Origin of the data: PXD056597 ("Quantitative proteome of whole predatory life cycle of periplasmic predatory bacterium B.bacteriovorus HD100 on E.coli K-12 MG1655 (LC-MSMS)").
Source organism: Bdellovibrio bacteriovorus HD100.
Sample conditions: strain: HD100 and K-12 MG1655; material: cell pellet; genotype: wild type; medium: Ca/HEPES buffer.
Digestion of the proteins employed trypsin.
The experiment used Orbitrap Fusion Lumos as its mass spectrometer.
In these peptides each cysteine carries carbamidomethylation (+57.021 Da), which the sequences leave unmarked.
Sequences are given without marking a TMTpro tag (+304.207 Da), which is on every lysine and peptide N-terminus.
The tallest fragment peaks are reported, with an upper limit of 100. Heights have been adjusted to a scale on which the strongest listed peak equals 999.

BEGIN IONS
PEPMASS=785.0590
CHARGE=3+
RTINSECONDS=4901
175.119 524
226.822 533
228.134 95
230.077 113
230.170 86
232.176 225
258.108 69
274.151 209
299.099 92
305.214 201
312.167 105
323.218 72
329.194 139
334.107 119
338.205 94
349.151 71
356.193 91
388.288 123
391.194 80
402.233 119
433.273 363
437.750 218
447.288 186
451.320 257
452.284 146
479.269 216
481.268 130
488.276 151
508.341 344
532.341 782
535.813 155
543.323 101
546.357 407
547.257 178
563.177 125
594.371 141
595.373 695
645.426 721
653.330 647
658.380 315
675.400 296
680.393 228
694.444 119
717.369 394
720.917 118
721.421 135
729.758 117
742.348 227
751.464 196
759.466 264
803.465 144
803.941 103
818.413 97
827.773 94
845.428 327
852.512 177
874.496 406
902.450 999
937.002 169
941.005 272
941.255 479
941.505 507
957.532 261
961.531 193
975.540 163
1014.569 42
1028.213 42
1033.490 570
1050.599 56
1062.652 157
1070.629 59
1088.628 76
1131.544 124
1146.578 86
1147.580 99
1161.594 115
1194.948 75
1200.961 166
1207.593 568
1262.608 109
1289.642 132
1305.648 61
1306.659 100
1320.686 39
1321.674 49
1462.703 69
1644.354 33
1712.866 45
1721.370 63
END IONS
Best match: QVINDSMDIMGGAGISMGPR [confident]
Modified residues: only the fixed ones | Elemental formula: C91[13C]7H166N26[15N]2O32S3 | Theoretical neutral mass: 2352.1561 Da | Precursor error: -0.4 ppm | Cleavages seen: 13 of 19 | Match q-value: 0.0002 | Protein: Acyl-coenzyme A dehydrogenase (Bd2174, Q6ML47) | Position in protein: 470-489 | Species: Bdellovibrio bacteriovorus
Annotation:
- 175.119: y1
- 329.194: y3
- 717.369: y7
- 845.428: y9
- 902.450: y10
- 1033.490: y11
- 1146.578: y12
- 433.273: b1
- 532.341: b2
- 645.426: b3
- 759.466: b4
- 874.496: b5
- 961.531: b6
- 1207.593: b8
- 1320.686: b9
- 312.167: y3-NH3
- 334.107: internal-DSM
- 305.214: intact tag
- 1147.580: y12+i